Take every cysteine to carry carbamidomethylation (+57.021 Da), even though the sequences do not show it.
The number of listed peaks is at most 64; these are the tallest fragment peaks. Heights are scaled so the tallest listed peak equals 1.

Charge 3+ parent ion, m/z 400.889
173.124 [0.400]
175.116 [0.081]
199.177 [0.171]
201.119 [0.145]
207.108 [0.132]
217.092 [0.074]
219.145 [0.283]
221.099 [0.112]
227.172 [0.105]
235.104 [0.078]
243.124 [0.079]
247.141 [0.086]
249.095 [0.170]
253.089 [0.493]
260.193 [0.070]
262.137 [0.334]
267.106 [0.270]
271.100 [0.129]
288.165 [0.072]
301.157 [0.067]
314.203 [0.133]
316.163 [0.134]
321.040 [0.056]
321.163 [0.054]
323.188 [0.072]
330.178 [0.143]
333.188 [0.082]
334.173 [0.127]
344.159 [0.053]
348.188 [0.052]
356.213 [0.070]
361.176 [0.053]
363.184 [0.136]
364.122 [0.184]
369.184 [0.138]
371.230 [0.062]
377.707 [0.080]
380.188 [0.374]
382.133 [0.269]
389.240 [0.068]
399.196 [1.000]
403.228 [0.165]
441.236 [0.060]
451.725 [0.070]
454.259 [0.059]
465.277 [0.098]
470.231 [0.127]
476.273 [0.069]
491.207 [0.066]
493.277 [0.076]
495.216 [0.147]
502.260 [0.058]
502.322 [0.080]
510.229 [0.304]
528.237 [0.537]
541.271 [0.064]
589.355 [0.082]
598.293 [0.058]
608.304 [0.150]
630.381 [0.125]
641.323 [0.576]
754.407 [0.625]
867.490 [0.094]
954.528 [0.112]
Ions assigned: {"y2 +DK": 262.137, "y3 +H": 399.196, "y4 +E": 528.237, "y5 +L": 641.323, "y5(2+)": 321.163, "y6 +L": 754.407, "y6(2+)": 377.707, "y7 +L": 867.490, "y8 +S": 954.528, "b2 +VF": 247.141, "b3 +S": 334.173, "y4-18": 510.229, "b3-18": 316.163, "a2": 219.145, "int. LL": 227.172, "int. FS": 235.104, "int. EH-18": 249.095, "int. HD": 253.089, "int. EH": 267.106, "int. SLL": 314.203, "int. FSL-18": 330.178, "int. FSL": 348.188, "int. LLE": 356.213, "int. EHD-18": 364.122, "int. LEH": 380.188, "int. EHD": 382.133, "int. LLEH": 493.277, "int. LEHD": 495.216}
Likeliest peptide: VFSLLLEHDK (almost certain, 99%)
Mods: none; Elemental formula: C56H89N13O16; Calculated monoisotopic mass: 1199.6550 Da; From protein: Major capsid protein (gp32, A9J7B7); Position in protein: 204-213; Taxon: Pseudomonas phage; Neutral mass: 1199.645 Da; Stretches of unproven order: V1-F2, D9-K10

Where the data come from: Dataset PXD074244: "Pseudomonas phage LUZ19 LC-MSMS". Organism: Pseudomonas phage LUZ19. The proteins were cleaved with trypsin. Data were collected on impact II.